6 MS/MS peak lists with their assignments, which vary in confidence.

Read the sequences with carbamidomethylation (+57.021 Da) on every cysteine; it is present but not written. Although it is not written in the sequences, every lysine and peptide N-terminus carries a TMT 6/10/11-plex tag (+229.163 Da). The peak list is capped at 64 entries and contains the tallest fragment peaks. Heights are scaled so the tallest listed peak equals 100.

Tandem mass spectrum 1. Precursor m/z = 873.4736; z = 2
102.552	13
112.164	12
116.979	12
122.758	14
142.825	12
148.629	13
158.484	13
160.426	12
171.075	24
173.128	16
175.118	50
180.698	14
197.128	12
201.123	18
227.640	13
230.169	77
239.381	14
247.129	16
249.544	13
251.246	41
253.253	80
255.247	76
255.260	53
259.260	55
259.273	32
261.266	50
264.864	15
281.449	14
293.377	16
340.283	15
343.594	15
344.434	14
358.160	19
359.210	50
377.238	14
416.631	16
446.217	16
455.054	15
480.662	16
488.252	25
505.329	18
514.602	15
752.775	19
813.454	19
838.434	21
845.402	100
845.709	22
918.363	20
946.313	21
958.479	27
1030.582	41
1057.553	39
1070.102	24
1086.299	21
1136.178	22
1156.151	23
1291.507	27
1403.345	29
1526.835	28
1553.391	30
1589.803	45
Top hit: EEIDEIVLVGGSTR [near certain]
Peaks accounted for:
175.118: y1
230.169: whole tag
358.160: internal EID
359.210: b1
488.252: b2
845.402: b5
958.479: b6
1030.582: y10
1057.553: b7

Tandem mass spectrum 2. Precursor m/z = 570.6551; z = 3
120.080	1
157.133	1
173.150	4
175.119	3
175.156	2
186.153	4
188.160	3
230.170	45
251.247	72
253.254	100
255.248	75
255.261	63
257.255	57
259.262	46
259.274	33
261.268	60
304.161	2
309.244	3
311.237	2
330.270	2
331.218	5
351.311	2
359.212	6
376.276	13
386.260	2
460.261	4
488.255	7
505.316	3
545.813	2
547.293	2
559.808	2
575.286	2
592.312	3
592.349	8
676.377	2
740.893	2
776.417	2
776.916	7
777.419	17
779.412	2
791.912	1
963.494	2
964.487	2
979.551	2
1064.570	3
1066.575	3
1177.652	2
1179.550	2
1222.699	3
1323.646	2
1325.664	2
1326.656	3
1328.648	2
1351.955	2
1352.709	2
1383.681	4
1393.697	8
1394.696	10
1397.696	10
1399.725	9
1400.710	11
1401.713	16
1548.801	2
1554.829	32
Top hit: EESKGESEK [very likely]
Peaks accounted for:
230.170: whole tag
331.218: a1
359.212: b1
376.276: y1
460.261: a2
488.255: b2
505.316: y2
547.293: a3
559.808: b6^2+
575.286: b3
592.349: y3
676.377: y8^2+
1222.699: y7

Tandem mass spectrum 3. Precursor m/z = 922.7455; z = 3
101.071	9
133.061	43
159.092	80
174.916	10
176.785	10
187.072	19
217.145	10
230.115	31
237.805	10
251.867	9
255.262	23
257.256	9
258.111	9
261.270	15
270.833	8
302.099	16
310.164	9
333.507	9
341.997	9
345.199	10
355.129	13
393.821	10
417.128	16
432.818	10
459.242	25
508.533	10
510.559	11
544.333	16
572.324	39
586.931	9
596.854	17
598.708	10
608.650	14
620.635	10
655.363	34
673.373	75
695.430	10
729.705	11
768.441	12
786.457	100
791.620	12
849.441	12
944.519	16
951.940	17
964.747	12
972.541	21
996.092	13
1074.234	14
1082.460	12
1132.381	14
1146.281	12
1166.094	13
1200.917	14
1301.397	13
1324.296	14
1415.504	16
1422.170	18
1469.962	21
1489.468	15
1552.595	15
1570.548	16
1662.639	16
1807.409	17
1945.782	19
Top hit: DNLTLWTSDTQADADDADQQEAN [very likely]
Peaks accounted for:
101.071: immonium Q
133.061: y1
159.092: immonium W
187.072: y2-17
230.115: internal TQ
258.111: internal QE
302.099: internal DAD
345.199: b1
417.128: internal DADD
459.242: b2
544.333: a3
572.324: b3
655.363: b4-18
673.373: b4
768.441: b5-18
786.457: b5
972.541: b6

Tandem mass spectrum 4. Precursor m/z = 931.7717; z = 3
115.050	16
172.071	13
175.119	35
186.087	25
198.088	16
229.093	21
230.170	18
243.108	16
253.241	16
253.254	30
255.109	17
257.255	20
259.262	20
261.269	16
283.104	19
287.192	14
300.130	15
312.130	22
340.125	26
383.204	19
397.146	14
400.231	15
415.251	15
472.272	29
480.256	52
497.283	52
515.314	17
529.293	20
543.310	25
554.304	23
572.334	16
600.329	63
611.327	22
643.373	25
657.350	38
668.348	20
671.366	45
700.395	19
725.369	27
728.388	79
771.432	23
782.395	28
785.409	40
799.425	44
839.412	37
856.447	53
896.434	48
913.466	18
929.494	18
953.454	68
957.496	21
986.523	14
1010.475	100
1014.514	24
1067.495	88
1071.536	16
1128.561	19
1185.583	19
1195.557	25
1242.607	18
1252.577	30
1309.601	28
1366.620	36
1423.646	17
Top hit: GQGAGAGAGTGGGGGQGGGGQGGGGGGGGGGPPQR [near certain]
Peaks accounted for:
115.050: internal GG
172.071: internal GGG
175.119: y1
186.087: internal QG
229.093: internal GGGG
230.170: whole tag
243.108: internal GGQ
287.192: b1
300.130: internal GGGQ
383.204: y3-17
400.231: y3
415.251: b2
472.272: b3
480.256: y4-17
497.283: y4
515.314: a4
543.310: b4
554.304: y5
572.334: a5
600.329: b5
611.327: y6
643.373: a6
668.348: y7
671.366: b6
700.395: a7
725.369: y8
728.388: b7
771.432: a8
782.395: y9
799.425: b8
839.412: y10
856.447: b9
896.434: y11
929.494: a10
953.454: y12
957.496: b10
986.523: a11
1010.475: y13
1014.514: b11
1067.495: y14
1071.536: b12
1128.561: b13
1185.583: b14
1195.557: y15
1242.607: b15
1252.577: y16
1309.601: y17
1366.620: y18
1423.646: y19

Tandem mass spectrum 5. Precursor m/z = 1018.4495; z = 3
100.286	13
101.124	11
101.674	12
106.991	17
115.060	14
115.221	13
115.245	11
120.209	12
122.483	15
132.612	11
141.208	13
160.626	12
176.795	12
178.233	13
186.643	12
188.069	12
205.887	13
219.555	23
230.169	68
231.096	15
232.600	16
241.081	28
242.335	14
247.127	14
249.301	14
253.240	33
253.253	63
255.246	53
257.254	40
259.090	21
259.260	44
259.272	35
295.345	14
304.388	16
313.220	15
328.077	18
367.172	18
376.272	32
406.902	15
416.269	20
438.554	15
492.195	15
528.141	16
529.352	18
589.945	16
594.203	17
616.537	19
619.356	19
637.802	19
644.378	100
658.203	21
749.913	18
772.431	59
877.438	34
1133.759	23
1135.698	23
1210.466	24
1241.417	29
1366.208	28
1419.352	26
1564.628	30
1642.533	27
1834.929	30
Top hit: SVLDQLADDDDDEEEEEEEDQK [very likely]
Peaks accounted for:
230.169: whole tag
376.272: y1
416.269: b2
529.352: b3
619.356: y3
644.378: b4
772.431: b5
877.438: y5

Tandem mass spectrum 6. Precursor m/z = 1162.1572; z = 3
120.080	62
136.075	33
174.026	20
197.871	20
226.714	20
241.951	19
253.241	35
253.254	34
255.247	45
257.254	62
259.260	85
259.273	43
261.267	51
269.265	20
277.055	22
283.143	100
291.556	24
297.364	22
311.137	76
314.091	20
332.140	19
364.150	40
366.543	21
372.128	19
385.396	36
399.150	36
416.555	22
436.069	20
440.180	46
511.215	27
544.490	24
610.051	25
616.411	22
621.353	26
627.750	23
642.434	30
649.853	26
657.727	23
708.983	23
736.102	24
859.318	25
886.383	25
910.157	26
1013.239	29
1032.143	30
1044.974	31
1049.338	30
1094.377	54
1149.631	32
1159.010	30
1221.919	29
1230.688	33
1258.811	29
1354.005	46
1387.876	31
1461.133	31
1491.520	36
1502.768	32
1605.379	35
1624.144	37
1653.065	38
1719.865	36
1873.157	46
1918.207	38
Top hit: MSGGSGGSGGSGGSSGSGSGSGAFNPM(ox)GGGSGSGGGMK [toss-up]; else M(ox)SGGSGGSGGSGGSSGSGSGSGAFNPMGGGSGSGGGMK [long shot]
Peaks accounted for, taking the likeliest candidate:
120.080: immonium F
621.353: y4
1044.974: y22^2+

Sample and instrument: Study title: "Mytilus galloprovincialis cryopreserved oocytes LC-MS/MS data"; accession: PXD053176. In terms of species, the sample is from Mytilus galloprovincialis. The study tests how two cryoprotectants, dimethyl sulfoxide and ethylene glycol, affect Mediterranean mussel oocytes, either alone with flash freezing or followed by monitored slow freezing, against seawater controls. Oocytes from four females were split into five treatments. The 20 samples were TMT-labelled and pooled, so each run holds a mix of conditions. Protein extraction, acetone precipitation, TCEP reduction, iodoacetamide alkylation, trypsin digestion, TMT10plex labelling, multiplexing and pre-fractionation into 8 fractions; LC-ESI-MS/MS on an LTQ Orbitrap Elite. Digestion of the proteins employed trypsin. What were the spectra measured on? LTQ Orbitrap Elite.